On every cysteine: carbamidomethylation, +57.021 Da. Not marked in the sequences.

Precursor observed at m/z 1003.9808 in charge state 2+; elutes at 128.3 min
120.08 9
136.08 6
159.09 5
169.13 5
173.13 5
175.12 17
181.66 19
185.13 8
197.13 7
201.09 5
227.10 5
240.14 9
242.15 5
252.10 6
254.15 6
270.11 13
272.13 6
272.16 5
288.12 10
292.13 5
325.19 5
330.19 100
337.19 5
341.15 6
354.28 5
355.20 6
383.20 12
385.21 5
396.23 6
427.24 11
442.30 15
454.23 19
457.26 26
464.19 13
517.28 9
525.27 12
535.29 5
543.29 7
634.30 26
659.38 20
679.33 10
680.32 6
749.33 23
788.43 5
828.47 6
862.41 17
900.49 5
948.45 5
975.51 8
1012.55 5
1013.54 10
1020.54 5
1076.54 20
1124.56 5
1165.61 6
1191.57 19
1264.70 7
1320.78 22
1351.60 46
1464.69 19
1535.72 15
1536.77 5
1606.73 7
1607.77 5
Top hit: EASIAALCDTLIDAVCER
Estimated confidence: high
Modified residues: only the fixed ones; Mass error: +1.1 ppm; Intensity explained: 41%; Cleavages seen: 12 of 17; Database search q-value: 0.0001; Protein: Steroid C26-monooxygenase (cyp142, P9WPL5); Organism: Mycobacterium tuberculosis
Annotation: 175.12: y1 | 464.19: y3 | 634.30: y5 | 749.33: y6 | 862.41: y7 | 1076.54: y9 | 1191.57: y10 | 1351.60: y11 | 1464.69: y12 | 1535.72: y13 | 201.09: b2 | 288.12: b3 | 270.11: b3-H2O | 383.20: b4-H2O | 454.23: b5-H2O | 525.27: b6-H2O | 185.13: internal IA | 254.15: internal ASI-H2O | 272.16: internal ASI

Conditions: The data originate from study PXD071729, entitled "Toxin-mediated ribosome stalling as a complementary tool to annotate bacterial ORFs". The biological material was derived from Mycobacterium tuberculosis H37Rv. Digest: trypsin. Which instrument? Orbitrap Eclipse.